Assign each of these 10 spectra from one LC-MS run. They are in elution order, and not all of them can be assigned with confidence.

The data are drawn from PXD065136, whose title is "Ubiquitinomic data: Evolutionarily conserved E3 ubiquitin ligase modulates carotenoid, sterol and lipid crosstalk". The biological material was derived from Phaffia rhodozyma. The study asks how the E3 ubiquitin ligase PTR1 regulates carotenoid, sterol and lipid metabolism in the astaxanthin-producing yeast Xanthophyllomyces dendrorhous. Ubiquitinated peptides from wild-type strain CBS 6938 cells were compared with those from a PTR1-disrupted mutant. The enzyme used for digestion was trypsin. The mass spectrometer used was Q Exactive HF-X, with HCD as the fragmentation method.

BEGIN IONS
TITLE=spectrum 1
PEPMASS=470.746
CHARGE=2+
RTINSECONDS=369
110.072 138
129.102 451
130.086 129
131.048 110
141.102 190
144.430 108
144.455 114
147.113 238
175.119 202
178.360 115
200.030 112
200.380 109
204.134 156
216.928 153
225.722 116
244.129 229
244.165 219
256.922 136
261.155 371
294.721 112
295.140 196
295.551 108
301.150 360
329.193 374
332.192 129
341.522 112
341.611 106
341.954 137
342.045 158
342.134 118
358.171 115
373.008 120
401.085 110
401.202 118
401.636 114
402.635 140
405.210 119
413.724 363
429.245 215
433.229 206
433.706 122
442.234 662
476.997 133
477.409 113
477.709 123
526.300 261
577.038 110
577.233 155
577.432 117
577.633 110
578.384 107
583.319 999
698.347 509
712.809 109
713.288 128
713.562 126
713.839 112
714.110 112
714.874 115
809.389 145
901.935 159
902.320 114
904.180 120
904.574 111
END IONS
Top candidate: no reliable match

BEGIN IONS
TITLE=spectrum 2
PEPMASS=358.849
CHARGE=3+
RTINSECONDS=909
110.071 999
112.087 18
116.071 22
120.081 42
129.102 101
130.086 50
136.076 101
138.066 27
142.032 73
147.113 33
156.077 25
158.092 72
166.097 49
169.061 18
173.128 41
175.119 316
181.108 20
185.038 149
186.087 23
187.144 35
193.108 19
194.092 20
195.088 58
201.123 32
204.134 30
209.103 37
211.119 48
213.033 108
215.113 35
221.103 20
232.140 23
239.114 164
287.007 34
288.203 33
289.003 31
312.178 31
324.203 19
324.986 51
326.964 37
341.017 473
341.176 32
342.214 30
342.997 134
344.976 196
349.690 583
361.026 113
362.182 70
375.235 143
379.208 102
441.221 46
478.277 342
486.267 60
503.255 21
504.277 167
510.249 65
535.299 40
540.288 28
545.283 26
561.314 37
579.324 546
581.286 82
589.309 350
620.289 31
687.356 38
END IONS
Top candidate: TTGQFVEHR, probability 0.55 or another sequence or form, probability 0.45
Marked peaks:
- 110.071: imm H
- 175.119: y1
- 158.092: y1-NH3
- 441.221: y3
- 120.081: imm F
- 687.356: y5
- 312.178: y2
- 540.288: y4
- 112.087: imm R-NH3

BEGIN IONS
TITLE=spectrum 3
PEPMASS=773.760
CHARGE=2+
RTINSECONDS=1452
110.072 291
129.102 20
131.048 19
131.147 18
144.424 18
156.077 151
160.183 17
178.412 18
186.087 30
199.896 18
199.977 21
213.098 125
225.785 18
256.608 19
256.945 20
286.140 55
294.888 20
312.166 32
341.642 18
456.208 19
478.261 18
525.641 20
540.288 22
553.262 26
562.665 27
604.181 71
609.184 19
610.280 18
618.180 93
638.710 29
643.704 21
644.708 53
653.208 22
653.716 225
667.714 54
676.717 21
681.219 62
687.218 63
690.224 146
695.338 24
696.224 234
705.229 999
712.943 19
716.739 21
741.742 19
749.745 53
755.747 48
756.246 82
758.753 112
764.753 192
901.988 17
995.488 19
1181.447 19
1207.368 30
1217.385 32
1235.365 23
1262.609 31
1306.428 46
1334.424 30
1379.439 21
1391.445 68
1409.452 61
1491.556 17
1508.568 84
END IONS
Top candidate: no reliable match

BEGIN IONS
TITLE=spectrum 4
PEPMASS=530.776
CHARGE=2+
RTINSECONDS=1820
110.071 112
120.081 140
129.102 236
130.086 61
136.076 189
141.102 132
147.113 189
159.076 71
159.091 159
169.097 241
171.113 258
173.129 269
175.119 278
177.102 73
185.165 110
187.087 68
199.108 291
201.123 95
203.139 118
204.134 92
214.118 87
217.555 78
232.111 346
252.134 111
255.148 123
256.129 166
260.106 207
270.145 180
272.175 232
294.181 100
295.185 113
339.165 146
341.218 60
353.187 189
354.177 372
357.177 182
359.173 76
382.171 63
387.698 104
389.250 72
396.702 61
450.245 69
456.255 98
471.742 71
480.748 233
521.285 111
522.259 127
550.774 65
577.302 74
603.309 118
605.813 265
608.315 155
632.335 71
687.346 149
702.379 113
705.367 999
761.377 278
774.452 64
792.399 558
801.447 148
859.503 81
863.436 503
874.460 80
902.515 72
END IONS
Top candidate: C[Carbamidomethyl]VVVGDGAVGK, probability 0.80 or another sequence or form, probability 0.20
Marked peaks:
- 232.111: a2
- 129.102: y1-H2O
- 260.106: b2
- 147.113: y1
- 801.447: y9
- 522.259: p-NH3++
- 603.309: y7
- 702.379: y8
- 204.134: y2
- 359.173: b3
- 130.086: y1-NH3
Likely also present: TPASPSAGFAR, 2+, precursor 531.27. Ions: y1 175.119, b2 199.108, b3 270.145, b4 357.177, y4 450.245, y5 521.285, y6 608.315, y7 705.367, y8 792.399, y9 863.436

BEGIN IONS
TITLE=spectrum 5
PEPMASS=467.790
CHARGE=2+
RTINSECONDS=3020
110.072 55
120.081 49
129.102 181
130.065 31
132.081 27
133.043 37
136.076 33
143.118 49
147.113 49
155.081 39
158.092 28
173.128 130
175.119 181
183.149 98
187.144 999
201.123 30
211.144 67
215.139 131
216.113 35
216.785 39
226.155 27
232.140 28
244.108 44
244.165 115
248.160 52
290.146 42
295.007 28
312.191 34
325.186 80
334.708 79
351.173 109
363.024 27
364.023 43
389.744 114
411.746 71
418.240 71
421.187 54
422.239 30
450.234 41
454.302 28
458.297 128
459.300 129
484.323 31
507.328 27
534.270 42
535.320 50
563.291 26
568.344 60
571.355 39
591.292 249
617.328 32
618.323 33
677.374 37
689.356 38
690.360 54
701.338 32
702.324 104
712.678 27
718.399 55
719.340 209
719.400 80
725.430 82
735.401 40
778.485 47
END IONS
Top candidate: GVPINPIPK, probability 0.80 or another sequence or form, probability 0.20
Marked peaks:
- 129.102: a2
- 244.165: y2
- 389.744: y7++
- 568.344: y5
- 147.113: y1
- 778.485: y7
- 454.302: y4
- 226.155: a3

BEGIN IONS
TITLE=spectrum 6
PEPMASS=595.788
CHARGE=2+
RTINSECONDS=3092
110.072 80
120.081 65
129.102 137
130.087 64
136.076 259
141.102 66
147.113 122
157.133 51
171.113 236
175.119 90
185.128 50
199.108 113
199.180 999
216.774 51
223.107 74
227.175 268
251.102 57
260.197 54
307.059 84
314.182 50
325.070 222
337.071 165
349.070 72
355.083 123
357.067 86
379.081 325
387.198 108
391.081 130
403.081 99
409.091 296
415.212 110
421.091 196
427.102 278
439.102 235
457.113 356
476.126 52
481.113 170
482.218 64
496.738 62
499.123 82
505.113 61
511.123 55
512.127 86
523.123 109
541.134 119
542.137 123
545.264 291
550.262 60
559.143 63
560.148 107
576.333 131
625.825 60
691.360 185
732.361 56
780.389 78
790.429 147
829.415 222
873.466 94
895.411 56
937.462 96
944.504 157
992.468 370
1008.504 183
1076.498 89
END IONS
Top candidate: TPPDYEEALR, probability 0.90
Share of listed intensity explained: 17%; Protein match: Elongator complex protein 1 (A0A0F7ST86); Location: 857-866
Marked peaks:
- 992.468: y8
- 545.264: y9++
- 136.076: imm Y
- 171.113: a2
- 199.108: b2
- 175.119: y1
- 780.389: y6
- 496.738: y8++
- 895.411: y7

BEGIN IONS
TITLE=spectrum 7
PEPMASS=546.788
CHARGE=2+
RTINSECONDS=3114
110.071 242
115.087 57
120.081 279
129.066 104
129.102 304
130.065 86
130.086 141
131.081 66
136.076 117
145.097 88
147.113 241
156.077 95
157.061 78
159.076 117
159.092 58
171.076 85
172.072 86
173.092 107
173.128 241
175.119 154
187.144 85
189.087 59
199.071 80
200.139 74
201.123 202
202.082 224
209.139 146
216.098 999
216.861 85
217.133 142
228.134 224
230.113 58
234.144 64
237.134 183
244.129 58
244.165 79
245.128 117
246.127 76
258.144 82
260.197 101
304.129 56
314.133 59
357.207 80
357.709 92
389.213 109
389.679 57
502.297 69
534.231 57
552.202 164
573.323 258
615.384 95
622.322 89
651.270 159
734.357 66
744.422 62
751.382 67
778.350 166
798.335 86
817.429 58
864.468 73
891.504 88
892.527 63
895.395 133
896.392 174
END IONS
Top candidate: SNFELINQK, probability 0.95
Share of listed intensity explained: 20%
Marked peaks:
- 129.102: y1-H2O
- 120.081: imm F
- 147.113: y1
- 202.082: b2
- 130.086: y1-NH3
- 389.213: y3
- 615.384: y5
- 891.504: y7
- 258.144: y2-NH3
- 502.297: y4
- 744.422: y6

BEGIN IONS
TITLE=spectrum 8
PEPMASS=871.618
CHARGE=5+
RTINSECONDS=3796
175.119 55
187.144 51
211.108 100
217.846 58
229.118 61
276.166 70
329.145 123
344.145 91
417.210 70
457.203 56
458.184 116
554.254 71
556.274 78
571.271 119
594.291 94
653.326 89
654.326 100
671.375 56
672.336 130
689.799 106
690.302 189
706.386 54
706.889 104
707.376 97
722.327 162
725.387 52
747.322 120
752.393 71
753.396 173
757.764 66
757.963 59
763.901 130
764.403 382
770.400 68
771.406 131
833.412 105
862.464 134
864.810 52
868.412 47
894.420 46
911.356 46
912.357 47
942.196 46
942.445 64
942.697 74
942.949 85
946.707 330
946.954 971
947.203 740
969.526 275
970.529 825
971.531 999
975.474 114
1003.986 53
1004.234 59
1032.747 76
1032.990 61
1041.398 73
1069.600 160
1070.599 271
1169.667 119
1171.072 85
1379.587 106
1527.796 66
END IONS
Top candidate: [Acetyl]-SVDNLPLNK[GG]GESHTGSEPIQRPVPSDPSSSDHPPAYETR, probability 0.60 or another sequence or form, probability 0.40
Marked peaks:
- 722.327: y13++
- 571.271: b5
- 458.184: b4
- 833.412: y7
- 211.108: b2-H2O
- 344.145: b3
- 653.326: b11-H2O++
- 276.166: y2
- 417.210: y7++
- 229.118: b2
- 175.119: y1

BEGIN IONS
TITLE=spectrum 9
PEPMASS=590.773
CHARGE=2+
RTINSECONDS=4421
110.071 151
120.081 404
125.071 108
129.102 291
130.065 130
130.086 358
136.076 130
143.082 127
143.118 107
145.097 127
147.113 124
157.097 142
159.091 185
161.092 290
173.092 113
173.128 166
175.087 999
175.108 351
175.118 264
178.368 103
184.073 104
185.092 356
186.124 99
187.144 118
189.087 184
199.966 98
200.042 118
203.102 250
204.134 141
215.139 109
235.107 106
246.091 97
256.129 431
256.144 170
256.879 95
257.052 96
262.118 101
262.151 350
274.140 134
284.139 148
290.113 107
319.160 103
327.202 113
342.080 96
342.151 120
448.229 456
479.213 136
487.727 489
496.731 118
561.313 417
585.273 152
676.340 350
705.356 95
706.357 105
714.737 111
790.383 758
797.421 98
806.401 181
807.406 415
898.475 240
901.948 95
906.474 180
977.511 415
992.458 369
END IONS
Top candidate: no reliable match

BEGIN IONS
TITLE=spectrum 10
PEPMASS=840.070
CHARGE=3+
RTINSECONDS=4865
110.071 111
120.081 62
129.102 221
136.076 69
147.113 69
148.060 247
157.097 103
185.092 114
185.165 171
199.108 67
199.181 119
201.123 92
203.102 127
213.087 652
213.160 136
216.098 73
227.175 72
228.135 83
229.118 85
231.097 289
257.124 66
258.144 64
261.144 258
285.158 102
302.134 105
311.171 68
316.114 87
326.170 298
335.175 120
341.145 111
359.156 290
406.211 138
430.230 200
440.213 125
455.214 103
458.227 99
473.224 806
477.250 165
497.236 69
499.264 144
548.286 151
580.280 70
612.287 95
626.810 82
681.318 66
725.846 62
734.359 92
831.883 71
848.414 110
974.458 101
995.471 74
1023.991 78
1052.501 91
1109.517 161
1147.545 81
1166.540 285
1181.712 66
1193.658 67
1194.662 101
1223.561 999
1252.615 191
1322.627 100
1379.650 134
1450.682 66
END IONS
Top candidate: GVQQDAYKQEK[GG]EIDEAVPDLE, probability 0.70 or GVQQDAYK[GG]QEKEIDEAVPDLE, probability 0.20
The fragments leave the site open.
Protein match: Uncharacterized protein (A0A0F7SV79); Location: 110-130
Marked peaks (top candidate):
- 473.224: y4
- 326.170: internal PDL
- 261.144: y2
- 148.060: y1
- 129.102: a2
- 455.214: y4-H2O
- 157.097: b2
- 285.158: b3
- 316.114: internal DEA
- 1147.545: b10
- 136.076: imm Y
Likely also present: TEAGVGGGGFNWAAAGMK, 2+, precursor 840.89. Ions: y1 147.113, b2 231.097, b3 302.134, y3 335.175, b4 359.156, y4 406.211, b5 458.227, y5 477.250, y6 548.286, y8 848.414, y9 995.471, y10 1052.501, y11 1109.517, y12 1166.540, y13 1223.561, y14 1322.627, y15 1379.650, y16 1450.682